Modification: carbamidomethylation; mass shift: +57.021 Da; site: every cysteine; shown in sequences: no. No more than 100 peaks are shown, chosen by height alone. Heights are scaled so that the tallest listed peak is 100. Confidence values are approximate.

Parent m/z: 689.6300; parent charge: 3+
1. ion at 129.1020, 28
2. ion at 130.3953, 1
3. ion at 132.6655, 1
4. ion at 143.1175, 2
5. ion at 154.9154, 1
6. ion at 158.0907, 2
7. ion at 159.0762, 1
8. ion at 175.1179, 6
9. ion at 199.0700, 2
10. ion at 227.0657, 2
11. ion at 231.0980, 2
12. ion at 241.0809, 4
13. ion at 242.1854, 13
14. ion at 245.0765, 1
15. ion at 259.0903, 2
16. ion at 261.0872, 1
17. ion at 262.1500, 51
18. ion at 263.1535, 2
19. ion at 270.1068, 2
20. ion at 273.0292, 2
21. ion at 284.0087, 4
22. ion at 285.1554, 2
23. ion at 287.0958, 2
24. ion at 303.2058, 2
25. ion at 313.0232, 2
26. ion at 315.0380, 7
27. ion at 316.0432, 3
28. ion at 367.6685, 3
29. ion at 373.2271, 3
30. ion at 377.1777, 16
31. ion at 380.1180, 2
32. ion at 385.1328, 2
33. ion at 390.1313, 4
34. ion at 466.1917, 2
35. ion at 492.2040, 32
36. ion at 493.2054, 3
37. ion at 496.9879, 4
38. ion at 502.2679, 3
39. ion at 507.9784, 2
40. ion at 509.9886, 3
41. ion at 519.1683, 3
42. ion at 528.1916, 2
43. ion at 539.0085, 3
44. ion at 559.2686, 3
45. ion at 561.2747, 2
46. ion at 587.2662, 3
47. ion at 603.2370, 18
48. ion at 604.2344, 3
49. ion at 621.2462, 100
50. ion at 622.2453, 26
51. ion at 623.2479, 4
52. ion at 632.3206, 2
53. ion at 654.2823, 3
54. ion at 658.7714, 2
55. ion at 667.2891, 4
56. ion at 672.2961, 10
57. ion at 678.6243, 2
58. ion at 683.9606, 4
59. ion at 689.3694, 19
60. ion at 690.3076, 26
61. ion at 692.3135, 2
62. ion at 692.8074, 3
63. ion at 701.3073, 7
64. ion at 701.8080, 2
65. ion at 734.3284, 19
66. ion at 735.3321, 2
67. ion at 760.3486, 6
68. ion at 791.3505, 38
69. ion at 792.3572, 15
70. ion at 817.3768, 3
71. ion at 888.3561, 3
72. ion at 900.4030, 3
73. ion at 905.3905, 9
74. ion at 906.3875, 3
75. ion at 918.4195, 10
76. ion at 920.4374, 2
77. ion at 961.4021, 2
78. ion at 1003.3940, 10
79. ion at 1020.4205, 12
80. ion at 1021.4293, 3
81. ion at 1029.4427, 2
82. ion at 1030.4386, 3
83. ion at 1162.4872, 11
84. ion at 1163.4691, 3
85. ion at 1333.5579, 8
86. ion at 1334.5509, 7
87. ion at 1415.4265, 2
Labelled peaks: y1-NH3 (158.0907); internal-GT (159.0762); y1 (175.1179); internal-ED-H2O (227.0657); internal-TE (231.0980); internal-EE-H2O (241.0809); b2 (242.1854); internal-ED (245.0765); internal-EE (259.0903); internal-ME (261.0872); y2 (262.1500); y2 M+1 (263.1535); internal-NGL (285.1554); internal-DNG (287.0958); y6++ (367.6685); b3 (373.2271); y3 (377.1777); internal-MEE (390.1313); y4 (492.2040); y4 M+1 (493.2054); b4 (502.2679); y5-H2O (603.2370); y5 (621.2462); y5 M+1 (622.2453); y5 M+2 (623.2479); b12-NH3++ (658.7714); b12++ (667.2891); prec-NH3+++ (683.9606); y6 (734.3284); y6 M+1 (735.3321); b6 (760.3486); y7 (791.3505); y7 M+1 (792.3572); b7 (817.3768); y8-NH3 (888.3561); b8-H2O (900.4030); y8 (905.3905); y8 M+1 (906.3875); b8 (918.4195); y9-NH3 (1003.3940); y9 (1020.4205); y9 M+1 (1021.4293); b9-H2O (1029.4427); b9-NH3 (1030.4386); b10 (1162.4872); b12 (1333.5579); b12 M+1 (1334.5509)
Peptide: LKMEEEGTEDNGLEDDSR - 98%
Formula: C81H131N23O38S | Precursor error: -3.1 ppm | Matched intensity: 73% | Backbone bonds with an ion: 15 of 17 | Protein match: Scaffold attachment factor B2 (SAFB2, Q14151) | Protein positions: 93-110 | Taxon: Homo sapiens | Neutral mass: 2065.868 Da | Residues the ladder does not order: L1-K2

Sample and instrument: Sampled organism(s): Homo sapiens. Fragmentation: HCD.